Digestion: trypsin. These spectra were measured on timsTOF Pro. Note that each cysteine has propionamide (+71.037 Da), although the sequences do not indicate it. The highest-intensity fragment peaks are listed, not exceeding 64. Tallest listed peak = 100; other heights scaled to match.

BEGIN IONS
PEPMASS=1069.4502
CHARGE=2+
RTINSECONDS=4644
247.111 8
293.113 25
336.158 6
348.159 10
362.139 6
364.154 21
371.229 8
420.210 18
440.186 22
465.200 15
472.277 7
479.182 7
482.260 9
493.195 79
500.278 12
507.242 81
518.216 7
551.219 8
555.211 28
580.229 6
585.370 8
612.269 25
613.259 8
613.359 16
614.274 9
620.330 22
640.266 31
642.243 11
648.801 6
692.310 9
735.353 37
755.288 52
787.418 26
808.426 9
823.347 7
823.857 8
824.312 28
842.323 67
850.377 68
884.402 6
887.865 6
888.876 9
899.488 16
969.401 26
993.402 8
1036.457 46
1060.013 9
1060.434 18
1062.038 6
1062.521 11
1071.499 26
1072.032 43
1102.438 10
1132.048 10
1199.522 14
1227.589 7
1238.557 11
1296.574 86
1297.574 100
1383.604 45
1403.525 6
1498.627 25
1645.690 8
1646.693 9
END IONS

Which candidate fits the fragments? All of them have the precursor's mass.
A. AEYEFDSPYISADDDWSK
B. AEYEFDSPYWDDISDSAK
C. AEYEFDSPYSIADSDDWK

B.

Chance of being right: 99%
Ion assignments:
293.113,internal-EY
336.158,a(3)
364.154,b(3)
420.210,y(4)
465.200,a(4)
493.195,b(4)
507.242,y(5)
555.211,internal-YEFD
612.269,a(5)
620.330,y(6)
640.266,b(5)
648.801,y(11)^2
692.310,y(12)^2
735.353,y(7)
755.288,b(6)
823.347,y(14)^2
824.312,b(7)-H2O
842.323,b(7)
850.377,y(8)
887.865,y(15)^2
969.401,y(16)^2
1036.457,y(9)
1060.434,precursor-H2O^2
1102.438,b(9)
1199.522,y(10)
1296.574,y(11)
1297.574,y(11) M+1
1383.604,y(12)
1403.525,b(11)
1498.627,y(13)
1645.690,y(14)
1646.693,y(14) M+1